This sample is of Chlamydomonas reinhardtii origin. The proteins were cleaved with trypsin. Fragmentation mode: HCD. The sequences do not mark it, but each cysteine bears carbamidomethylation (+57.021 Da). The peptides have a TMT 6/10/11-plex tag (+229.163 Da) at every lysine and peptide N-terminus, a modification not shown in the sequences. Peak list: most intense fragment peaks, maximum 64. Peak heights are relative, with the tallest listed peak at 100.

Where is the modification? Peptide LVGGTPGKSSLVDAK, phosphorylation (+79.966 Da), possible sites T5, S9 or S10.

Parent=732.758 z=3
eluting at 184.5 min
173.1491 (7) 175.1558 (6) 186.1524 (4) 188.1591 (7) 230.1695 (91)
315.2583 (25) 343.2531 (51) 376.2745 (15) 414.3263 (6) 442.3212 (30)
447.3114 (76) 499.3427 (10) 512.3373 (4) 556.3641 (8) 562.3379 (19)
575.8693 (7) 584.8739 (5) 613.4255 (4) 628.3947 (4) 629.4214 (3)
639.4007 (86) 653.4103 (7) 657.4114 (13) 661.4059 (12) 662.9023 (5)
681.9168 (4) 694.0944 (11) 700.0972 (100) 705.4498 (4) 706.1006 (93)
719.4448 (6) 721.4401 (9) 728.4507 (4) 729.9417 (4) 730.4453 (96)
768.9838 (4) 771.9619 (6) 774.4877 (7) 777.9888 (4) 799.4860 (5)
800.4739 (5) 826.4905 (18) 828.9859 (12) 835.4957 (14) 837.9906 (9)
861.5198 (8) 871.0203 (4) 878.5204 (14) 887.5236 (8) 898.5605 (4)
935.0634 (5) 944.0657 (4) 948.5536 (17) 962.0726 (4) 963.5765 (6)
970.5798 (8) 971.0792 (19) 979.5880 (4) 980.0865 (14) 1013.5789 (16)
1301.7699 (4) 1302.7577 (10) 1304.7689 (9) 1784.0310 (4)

Take y8^2+ at 653.4103, y10^2+ at 730.4453 and y7 at 948.5536: this evidence fits T5 and not S9. The assignment to T5 agrees with y10^2+ at 730.4453, y6 at 861.5198 and y7 at 948.5536, while the assignment to S10 does not. The modification sits at T5, so the peptide is LVGGT[Phospho]PGKSSLVDAK.

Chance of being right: 99%
Peaks accounted for: y1 = 376.2745, y2 = 447.3114, y3 = 562.3379, y4 = 661.4059, y5 = 774.4877, y6 = 861.5198, y7 = 948.5536, y8^2+ = 653.4103, y9^2+ = 681.9168, y10^2+ = 730.4453, b1 = 343.2531, b2 = 442.3212, b3 = 499.3427, b4 = 556.3641, y10-H2O^2+ = 721.4401, y11-H3PO4^2+ = 771.9619, y12-H3PO4^2+ = 800.4739, y13-H3PO4^2+ = 828.9859, y14-H3PO4^2+ = 878.5204, b5-H3PO4 = 639.4007, b8-H3PO4^2+ = 575.8693, b10-H3PO4^2+ = 662.9023, b11-H3PO4^2+ = 719.4448, b12-H3PO4^2+ = 768.9838, b13-H3PO4^2+ = 826.4905, a1 = 315.2583, a2 = 414.3263, prec-H3PO4^3+ = 700.0972, int PGK = 512.3373, int PGKSSL = 799.4860, cleaved tag = 230.1695